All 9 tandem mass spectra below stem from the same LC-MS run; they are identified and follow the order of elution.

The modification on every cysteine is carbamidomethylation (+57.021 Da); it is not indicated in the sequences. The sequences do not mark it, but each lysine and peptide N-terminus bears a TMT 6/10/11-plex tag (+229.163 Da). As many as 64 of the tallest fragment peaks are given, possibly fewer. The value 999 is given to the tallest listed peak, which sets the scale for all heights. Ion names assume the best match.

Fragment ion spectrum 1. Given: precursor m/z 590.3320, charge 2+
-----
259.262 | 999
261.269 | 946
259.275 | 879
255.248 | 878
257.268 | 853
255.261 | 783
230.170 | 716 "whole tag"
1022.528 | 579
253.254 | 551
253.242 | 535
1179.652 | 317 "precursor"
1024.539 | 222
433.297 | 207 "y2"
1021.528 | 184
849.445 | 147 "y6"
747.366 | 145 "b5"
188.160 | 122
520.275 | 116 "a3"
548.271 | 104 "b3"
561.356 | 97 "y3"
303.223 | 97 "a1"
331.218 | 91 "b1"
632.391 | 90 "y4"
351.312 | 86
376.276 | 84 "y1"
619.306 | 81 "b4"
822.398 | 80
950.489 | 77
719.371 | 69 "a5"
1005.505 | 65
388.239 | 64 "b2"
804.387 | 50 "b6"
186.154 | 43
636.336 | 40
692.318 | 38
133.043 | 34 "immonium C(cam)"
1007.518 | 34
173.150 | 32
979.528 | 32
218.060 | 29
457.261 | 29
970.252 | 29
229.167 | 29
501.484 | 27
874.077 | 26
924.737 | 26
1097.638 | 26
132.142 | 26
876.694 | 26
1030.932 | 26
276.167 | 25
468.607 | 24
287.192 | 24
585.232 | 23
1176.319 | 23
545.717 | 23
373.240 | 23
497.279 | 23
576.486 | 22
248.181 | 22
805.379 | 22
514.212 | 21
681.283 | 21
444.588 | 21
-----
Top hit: TGCAQGK [90%]
Modifications: only the fixed ones | Monoisotopic mass: 1178.6483 Da | Matched intensity: 22% | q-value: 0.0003 | Observed mass: 1178.649 Da

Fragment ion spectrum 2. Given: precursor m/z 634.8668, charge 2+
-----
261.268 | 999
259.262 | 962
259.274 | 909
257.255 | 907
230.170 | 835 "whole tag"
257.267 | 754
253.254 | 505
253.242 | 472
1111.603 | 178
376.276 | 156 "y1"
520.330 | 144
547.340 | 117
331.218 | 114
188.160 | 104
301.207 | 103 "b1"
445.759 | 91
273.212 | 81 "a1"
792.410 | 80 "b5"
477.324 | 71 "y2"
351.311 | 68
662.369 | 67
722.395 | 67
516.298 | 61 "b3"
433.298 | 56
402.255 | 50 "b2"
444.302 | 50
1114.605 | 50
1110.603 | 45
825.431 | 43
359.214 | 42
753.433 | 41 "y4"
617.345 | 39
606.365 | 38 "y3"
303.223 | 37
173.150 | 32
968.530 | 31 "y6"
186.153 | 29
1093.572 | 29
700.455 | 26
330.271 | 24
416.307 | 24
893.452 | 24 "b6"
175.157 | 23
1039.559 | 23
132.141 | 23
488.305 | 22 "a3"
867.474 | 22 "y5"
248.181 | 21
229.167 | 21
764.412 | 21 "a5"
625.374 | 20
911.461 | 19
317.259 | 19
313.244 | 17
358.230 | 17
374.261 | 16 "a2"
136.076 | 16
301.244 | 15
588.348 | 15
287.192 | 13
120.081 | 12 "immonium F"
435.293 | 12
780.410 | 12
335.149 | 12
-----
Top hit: ATNFETK [90%]
Modifications: only the fixed ones | Monoisotopic mass: 1267.7178 Da | Matched intensity: 19% | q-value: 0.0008 | From protein: Centrosomal protein CEP41 (MGAL_10B063137, A0A8B6BVY8) | Location: 214-220 | Organism: Mytilus galloprovincialis | Observed mass: 1267.719 Da

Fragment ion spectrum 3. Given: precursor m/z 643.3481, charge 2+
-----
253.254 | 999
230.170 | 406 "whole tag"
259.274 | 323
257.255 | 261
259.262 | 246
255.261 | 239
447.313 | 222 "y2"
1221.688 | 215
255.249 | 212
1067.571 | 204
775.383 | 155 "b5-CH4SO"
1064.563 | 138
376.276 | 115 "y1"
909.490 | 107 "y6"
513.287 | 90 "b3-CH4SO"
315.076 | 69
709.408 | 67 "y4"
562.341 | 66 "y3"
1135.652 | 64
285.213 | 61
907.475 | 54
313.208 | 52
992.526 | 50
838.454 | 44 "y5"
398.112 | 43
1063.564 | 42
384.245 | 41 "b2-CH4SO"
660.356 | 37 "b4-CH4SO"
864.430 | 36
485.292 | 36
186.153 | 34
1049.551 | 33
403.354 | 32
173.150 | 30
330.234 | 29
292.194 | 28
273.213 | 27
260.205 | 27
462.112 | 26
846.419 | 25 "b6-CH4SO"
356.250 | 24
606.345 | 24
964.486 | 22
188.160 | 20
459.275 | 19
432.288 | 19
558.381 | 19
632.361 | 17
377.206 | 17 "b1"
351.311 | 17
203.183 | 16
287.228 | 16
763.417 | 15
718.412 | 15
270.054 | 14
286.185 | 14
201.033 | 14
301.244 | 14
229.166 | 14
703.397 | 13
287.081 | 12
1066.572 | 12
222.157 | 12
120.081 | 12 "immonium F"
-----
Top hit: M[+15.9949]AEFDAK [90%]
Modifications: oxidation on M1 | Monoisotopic mass: 1284.6790 Da | Matched intensity: 26% | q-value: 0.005 | From protein: Elongation factor 1-gamma (MGAL_10B038562, A0A8B6FH66) | Location: 209-215 | Organism: Mytilus galloprovincialis | Observed mass: 1284.682 Da

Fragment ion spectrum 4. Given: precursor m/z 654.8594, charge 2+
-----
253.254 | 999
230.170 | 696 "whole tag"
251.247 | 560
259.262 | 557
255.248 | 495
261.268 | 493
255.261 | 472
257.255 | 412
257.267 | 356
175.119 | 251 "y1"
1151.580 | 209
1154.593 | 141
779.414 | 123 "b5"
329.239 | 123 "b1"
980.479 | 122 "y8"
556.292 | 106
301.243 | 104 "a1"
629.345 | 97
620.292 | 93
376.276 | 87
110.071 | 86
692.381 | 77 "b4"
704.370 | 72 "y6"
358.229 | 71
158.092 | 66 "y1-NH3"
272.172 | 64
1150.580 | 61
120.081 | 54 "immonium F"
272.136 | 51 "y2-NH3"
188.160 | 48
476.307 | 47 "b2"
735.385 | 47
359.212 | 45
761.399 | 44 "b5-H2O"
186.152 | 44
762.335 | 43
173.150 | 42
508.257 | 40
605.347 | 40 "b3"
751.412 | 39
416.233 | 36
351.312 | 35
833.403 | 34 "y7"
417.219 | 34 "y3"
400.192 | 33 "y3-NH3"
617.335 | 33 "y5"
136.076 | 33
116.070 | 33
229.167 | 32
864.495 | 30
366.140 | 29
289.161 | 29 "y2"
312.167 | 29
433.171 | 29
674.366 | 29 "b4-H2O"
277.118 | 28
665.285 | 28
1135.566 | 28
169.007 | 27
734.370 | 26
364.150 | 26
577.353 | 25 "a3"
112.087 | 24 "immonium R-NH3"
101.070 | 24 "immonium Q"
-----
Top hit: VFESSIQNR [99%]
Modifications: only the fixed ones | Monoisotopic mass: 1307.7037 Da | Matched intensity: 26% | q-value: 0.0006 | Observed mass: 1307.704 Da

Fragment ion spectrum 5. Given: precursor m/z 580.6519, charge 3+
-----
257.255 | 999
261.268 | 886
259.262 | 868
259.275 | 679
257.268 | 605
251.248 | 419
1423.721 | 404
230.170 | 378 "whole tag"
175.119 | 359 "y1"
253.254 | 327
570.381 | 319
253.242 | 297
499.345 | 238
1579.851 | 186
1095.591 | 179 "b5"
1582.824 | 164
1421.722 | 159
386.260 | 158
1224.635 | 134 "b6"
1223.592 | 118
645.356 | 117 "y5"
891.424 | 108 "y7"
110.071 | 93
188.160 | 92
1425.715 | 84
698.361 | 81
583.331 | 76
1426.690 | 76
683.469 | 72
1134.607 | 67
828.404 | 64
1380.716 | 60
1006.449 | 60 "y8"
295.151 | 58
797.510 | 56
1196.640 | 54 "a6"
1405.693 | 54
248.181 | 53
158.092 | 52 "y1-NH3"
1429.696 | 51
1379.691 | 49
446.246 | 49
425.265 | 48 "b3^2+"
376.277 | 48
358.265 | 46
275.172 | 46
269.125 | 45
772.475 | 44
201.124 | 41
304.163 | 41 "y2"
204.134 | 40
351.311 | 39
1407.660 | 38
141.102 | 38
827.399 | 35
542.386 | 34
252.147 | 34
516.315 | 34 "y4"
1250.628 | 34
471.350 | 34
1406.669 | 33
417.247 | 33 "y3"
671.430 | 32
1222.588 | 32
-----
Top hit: FKDMDEVLER [90%]
Modifications: only the fixed ones | Monoisotopic mass: 1738.9330 Da | Matched intensity: 16% | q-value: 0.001 | From protein: aldehyde dehydrogenase (NAD(+)) (MGAL_10B092380B, A0A8B6DV58) | Location: 237-246 | Organism: Mytilus galloprovincialis | Observed mass: 1738.934 Da
Further peaks fit a co-eluting peptide: GVIALNLEDGTIHR/3 at m/z 579.67, with b2 at 386.26; b3 at 499.35; b4 at 570.38; y5 at 583.33; b5 at 683.47; y6 at 698.36; b6 at 797.51; y7 at 827.40

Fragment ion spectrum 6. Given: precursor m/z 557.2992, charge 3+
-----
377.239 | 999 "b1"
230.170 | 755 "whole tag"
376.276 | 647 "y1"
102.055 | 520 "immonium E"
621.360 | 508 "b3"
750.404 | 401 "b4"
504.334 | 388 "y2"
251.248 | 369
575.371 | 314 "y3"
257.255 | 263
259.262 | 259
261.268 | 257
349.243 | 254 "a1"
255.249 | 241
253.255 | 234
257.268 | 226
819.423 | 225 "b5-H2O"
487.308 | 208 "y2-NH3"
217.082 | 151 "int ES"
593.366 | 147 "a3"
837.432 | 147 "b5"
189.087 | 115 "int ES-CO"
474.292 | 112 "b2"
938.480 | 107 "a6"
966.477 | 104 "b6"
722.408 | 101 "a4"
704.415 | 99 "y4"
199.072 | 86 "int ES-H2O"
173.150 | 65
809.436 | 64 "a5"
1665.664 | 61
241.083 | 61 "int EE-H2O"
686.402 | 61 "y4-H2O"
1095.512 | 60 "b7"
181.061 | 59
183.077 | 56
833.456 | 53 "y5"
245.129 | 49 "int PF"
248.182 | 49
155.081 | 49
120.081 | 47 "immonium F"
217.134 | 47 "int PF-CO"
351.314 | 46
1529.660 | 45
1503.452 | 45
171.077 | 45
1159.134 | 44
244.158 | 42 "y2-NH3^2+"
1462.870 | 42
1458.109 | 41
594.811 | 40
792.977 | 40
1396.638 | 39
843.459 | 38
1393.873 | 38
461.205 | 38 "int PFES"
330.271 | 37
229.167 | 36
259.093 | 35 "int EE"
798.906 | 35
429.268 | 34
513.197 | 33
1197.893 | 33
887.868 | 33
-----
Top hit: FPFESEEAQK [99%]
Modifications: only the fixed ones | Monoisotopic mass: 1668.8765 Da | Matched intensity: 70% | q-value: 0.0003 | From protein: Ribonucleoside-diphosphate reductase subunit M1 (MGAL_10B016228, A0A8B6FGC7) | Location: 155-164 | Organism: Mytilus galloprovincialis | Observed mass: 1668.876 Da

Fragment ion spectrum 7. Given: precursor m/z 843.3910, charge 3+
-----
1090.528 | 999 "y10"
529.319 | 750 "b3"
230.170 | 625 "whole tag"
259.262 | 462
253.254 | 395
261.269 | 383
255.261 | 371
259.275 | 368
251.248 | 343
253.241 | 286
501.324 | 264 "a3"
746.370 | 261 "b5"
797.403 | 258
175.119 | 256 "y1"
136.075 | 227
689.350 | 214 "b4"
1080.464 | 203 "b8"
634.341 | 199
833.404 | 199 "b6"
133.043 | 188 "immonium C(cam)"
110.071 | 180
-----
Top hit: EGICGSCSMNIGGENTLACLR [90%]
Modifications: only the fixed ones | Monoisotopic mass: 2527.1490 Da | Matched intensity: 53% | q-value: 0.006 | From protein: Succinate dehydrogenase [ubiquinone] iron-sulfur subunit, mitochondrial (MGAL_10B013957, A0A8B6BH70) | Location: 93-113 | Organism: Mytilus galloprovincialis | Observed mass: 2527.151 Da

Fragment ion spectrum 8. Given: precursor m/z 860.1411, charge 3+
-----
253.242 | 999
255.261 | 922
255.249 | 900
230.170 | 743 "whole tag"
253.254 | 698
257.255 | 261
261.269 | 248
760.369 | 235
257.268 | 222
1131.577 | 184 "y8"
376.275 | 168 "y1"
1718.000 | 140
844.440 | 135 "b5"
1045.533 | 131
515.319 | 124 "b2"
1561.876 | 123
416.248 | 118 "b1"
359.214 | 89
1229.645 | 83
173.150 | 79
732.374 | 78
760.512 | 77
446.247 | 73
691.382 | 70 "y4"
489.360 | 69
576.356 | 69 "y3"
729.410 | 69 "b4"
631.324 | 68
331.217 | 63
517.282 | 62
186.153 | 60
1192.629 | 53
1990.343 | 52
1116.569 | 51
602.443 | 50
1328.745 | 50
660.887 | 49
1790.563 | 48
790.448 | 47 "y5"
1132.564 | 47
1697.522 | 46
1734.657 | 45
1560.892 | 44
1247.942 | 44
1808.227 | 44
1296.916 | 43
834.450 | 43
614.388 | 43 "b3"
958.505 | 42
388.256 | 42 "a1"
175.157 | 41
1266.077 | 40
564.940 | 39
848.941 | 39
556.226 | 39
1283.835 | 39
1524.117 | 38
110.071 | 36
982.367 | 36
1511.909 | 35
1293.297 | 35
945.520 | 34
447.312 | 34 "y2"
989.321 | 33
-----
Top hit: WVVDDKFVPEDVDEAK [90%]
Modifications: only the fixed ones | Monoisotopic mass: 2577.3935 Da | Matched intensity: 21% | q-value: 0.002 | From protein: Presequence protease mitochondrial-type C-terminal domain-containing protein (MGAL_10B079477, A0A8B6HNS9) | Location: 123-138 | Organism: Mytilus galloprovincialis | Observed mass: 2577.401 Da
Further peaks fit a co-eluting peptide: ESANEVVSAILK/2 at m/z 859.51, with b2 at 446.25; y2 at 489.36; b3 at 517.28; y3 at 602.44; b4 at 631.32; b5 at 760.37; y5 at 760.51; b7 at 958.51; b8 at 1045.53; b9 at 1116.57

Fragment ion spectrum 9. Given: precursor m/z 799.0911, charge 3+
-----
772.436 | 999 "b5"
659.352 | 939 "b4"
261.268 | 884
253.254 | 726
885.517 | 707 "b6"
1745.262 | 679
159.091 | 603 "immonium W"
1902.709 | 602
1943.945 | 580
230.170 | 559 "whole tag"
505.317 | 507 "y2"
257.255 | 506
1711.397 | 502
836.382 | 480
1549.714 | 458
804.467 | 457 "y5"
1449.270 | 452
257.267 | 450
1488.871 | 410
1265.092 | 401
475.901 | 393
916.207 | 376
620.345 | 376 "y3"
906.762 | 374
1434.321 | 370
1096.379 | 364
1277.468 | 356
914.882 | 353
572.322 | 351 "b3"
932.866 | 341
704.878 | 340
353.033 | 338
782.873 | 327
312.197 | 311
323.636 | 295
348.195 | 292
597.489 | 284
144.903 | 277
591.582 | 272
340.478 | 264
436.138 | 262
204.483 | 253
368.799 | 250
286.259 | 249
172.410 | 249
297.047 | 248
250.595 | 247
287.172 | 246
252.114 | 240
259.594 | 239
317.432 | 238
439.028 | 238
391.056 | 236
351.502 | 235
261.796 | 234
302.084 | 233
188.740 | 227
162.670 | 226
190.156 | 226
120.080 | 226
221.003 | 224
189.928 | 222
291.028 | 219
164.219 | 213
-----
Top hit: QVDSLLQNYDWIADEK [90%]
Modifications: only the fixed ones | Monoisotopic mass: 2394.2473 Da | Matched intensity: 23% | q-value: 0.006 | From protein: Structural maintenance of chromosomes protein (MGAL_10B034073, A0A8B6DBH7) | Location: 932-947 | Organism: Mytilus galloprovincialis | Observed mass: 2394.251 Da

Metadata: The material is from Mytilus galloprovincialis. Recorded for this sample: material: oocytes; multiplexed conditions: seawater control, DMSO 1.5 M, ethylene glycol 1.5 M, each cryoprotectant with flash freezing or monitored slow freezing; fraction: 4. The enzyme used for digestion was trypsin. Run on LTQ Orbitrap Elite.